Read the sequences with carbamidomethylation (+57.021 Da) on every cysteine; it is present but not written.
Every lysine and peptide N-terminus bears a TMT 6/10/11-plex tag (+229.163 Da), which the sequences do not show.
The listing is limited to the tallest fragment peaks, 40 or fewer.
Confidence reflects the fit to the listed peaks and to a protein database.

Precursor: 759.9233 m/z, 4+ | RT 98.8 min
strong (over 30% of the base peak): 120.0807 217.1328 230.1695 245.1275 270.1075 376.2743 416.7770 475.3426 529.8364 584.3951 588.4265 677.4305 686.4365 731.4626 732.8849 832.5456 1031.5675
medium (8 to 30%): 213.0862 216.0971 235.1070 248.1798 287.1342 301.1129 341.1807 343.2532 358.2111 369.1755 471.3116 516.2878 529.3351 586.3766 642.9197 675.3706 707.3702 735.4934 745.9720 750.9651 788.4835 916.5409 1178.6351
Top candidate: LQLFGQDFSQAALSTPDGVPFIVK
Reliability: high
Modified residues: only the fixed ones
Monoisotopic mass: 3035.6738 Da
Precursor error: -3.2 ppm
Bonds covered: 13 of 23
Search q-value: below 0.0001
Protein: Rho GTPase-activating protein 45 (Arhgap45, Q3TBD2)
Residues: 753-776
Organism: Mus musculus
Neutral mass: 3035.664 Da
Order taken from the database: S9-V19
Interpreted peaks: 475.3426 y2, 376.2743 y1, 832.5456 y5, 120.0807 Imm-F, 588.4265 y3, 245.1275 int PF, 217.1328 int PF-CO, 1031.5675 b7, 731.4626 b4, 270.1075 int PDG, 584.3951 b3, 230.1695 intact tag, 416.7770 y5^2+, 471.3116 b2, 358.2111 int PFI, 735.4934 y4, 213.0862 int PD, 916.5409 b6, 1178.6351 b8, 301.1129 int GQD, 369.1755 int PDGV, 287.1342 int SQA, 343.2532 b1, 216.0971 int SQ, 788.4835 b5, 235.1070 int FS

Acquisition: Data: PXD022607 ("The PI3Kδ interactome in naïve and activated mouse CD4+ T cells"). The sample is from Mus musculus. Proteins were cut into peptides with trypsin. Mass spectrometer: Q Exactive Plus. Fragmentation method: HCD.